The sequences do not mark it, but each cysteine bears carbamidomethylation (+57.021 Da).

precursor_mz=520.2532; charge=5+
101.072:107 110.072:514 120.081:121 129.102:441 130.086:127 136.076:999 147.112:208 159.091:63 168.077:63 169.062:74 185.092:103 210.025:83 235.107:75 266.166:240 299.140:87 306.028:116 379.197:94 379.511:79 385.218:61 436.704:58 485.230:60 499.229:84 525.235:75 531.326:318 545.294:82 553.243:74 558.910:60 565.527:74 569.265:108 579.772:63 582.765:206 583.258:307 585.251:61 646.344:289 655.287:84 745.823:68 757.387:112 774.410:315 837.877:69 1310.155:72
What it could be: {"QGPGPSRDYSHYYTTIQDLRDK": 0.60}
Measured neutral mass: 2596.230 Da
Peaks accounted for: y1 = 147.112, y4 = 531.326, y4²⁺ = 266.166, y5 = 646.344, y6 = 774.410, y9²⁺ = 545.294, y1-H2O = 129.102, y1-NH3 = 130.086, y6-NH3 = 757.387, y6-NH3²⁺ = 379.197, b2-H2O = 168.077, b2-NH3 = 169.062, b11-H2O²⁺ = 582.765, b11-NH3²⁺ = 583.258, b13-H2O²⁺ = 745.823, a1 = 101.072, int. PS = 185.092, int. DLR = 385.218, imm H = 110.072, imm Y = 136.076

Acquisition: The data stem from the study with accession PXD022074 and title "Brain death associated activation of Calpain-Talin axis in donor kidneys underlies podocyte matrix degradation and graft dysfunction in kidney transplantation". The sample derives from Homo sapiens. Proteolysis: trypsin. Instrument = Q Exactive HF.